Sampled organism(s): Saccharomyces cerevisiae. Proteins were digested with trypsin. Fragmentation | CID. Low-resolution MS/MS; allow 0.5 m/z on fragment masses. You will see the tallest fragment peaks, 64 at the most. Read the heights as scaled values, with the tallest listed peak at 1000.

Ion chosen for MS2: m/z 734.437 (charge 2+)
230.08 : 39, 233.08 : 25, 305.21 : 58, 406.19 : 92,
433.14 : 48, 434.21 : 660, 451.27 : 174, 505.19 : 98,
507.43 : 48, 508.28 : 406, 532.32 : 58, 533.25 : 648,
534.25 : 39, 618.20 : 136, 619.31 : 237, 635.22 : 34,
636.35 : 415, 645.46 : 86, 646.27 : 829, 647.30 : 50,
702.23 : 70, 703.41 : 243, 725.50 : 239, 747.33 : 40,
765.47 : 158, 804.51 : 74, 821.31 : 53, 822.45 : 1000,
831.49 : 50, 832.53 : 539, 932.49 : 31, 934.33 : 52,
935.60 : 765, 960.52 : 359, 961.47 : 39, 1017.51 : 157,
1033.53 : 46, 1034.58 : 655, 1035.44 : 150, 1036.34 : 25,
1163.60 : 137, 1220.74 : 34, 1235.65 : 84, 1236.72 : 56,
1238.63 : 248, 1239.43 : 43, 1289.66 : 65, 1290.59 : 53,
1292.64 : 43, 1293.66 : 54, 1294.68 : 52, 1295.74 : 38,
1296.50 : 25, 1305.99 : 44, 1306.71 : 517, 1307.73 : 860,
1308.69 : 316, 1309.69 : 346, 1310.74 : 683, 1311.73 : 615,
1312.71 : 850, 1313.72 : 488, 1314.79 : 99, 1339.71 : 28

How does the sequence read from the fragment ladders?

Precursor m/z 734.437, charge 2+, neutral mass 1466.859 Da.

For the y series, read from the C-terminus and start from water plus a proton (19.018):
y1 451.27: +432.25 = K(+304.21)
y2 508.28: +57.01 = G
y3 636.35: +128.07 = Q
y4 765.47: +129.12 = E
y5 822.45: +56.98 = G
y6 935.60: +113.15 = L/I
y7 1034.58: +98.98 = V
End of the y ladder to MH+: 433.29 = E with the terminal +304.21

b ions, from the N-terminus, starting at a proton (1.007):
b1 434.21: +433.20 = E with the terminal +304.21
b2 533.25: +99.04 = V
b3 646.27: +113.02 = L/I
b4 703.41: +57.14 = G
b5 832.53: +129.12 = E
b6 960.52: +127.99 = Q
b7 1017.51: +56.99 = G
Remainder from the last b ion to MH+ minus water: 432.35 = K(+304.21)

The spectrum is assigned to (+304.21)-EVLGEQGK(+304.21), calculated mass 1466.855 Da. Note that the steps do not separate L from I.

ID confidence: 0.99
Peak labels:
  406.19 a1
  434.21 b1
  451.27 y1
  505.19 a2
  508.28 y2
  533.25 b2
  534.25 b2 13C
  619.31 y3-NH3
  636.35 y3
  646.27 b3
  647.30 b3 13C
  703.41 b4
  725.50 p-H2O²⁺
  747.33 y4-H2O
  765.47 y4
  822.45 y5
  832.53 b5
  932.49 a6
  935.60 y6
  960.52 b6
  961.47 b6 13C
  1017.51 b7
  1034.58 y7
  1035.44 y7 13C